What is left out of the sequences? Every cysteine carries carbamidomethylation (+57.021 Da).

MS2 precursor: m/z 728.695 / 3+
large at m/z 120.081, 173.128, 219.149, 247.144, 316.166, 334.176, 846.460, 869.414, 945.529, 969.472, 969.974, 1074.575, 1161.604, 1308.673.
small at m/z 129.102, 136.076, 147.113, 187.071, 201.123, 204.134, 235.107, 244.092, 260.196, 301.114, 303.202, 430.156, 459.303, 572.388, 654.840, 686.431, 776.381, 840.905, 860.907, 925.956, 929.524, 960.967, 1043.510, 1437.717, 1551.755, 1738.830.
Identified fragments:
147.113  y1
204.134  y2
303.202  y3
459.303  y4
572.388  y5
686.431  y6
846.460  y7
945.529  y8
1074.575  y9
1161.604  y10
1308.673  y11
654.840  y11++
1437.717  y12
1551.755  y13
776.381  y13++
840.905  y14++
869.414  y15++
925.956  y16++
969.472  y17++
247.144  b2
334.176  b3
129.102  y1-H2O
860.907  y15-NH3++
960.967  y17-NH3++
316.166  b3-H2O
219.149  a2
173.128  internal SI-CO
187.071  internal GE
201.123  internal SI
235.107  internal FS
244.092  internal EN
301.114  internal GEN
430.156  internal GENE
120.081  Imm-F
969.974  y17++ M+1
Best hit: VFSIGENEFSEVCNLRVGK (99%)
Modifications: only the fixed ones; Monoisotopic mass: 2183.0681 Da; Cleavages seen: 17 of 18; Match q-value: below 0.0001; Protein's organism: Trichoplusia ni; Measured neutral mass: 2183.063 Da; Order not fixed by the main ion series: V1-F2

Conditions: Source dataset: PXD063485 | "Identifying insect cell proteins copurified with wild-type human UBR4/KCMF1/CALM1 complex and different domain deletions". Species sampled: Trichoplusia ni. Experimental condition: strain: High Five cells; material: purified recombinant human UBR4/KCMF1/CALM1 complex with copurified insect proteins; extract: HisTrap affinity and size-exclusion purification. Enzyme used for proteolysis: trypsin. MS2 spectra: HCD, acquired on Orbitrap Exploris 480.